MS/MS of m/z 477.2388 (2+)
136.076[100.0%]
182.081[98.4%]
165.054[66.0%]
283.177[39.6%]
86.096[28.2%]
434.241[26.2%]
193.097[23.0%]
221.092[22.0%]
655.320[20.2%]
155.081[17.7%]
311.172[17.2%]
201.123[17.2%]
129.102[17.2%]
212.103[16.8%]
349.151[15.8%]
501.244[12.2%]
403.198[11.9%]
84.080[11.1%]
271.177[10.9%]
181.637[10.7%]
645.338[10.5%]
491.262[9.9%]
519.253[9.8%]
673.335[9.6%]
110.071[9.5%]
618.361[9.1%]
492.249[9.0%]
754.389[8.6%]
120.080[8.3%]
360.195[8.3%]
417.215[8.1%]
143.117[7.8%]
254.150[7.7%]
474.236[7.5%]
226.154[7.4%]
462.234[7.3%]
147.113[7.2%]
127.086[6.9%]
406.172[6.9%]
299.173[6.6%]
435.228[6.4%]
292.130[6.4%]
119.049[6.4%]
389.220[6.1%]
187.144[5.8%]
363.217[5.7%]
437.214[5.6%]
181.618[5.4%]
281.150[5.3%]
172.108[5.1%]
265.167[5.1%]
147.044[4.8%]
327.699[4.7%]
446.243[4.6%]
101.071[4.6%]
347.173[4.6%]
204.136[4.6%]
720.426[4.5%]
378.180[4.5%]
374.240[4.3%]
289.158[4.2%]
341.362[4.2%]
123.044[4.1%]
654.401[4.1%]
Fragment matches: 182.08 = y1 +Y; 281.15 = y2 +V; 435.23 = y4 +PG; 492.25 = y5 +G; 221.09 = b2 +YG; 292.13 = b3 +A; 349.15 = b4 +G; 462.23 = b5 +I; 519.25 = b6 +G; 673.34 = b8 +PG; 417.22 = y4-H2O; 501.24 = b6-H2O; 655.32 = b8-H2O; 754.39 = b9-H2O; 193.10 = a2; 434.24 = a5; 491.26 = a6; 645.34 = a8; 127.09 = int(GP-CO); 155.08 = int(GP); 212.10 = int(GPG); 254.15 = int(PGV); 299.17 = int(GAGI); 311.17 = int(GPGV); 86.10 = imm. L/I; 136.08 = imm. Y
Best match: YGAGIGPGVY (confidence 0.99)
Elemental formula: C45H64N10O13
Error: -2.5 ppm
Intensity explained: 59%
Cleavages seen: 7 of 9
Observed mass: 952.463 Da

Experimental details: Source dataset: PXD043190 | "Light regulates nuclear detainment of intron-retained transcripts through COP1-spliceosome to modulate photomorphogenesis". The origin of the sample is Arabidopsis thaliana. Recorded for this sample: genotype: DCS2 overexpression (YFP tag); treatment: immunoprecipitation bait DCS2 (YFP tag). Digestion protease: trypsin. Data were collected with HCD fragmentation on Orbitrap Fusion.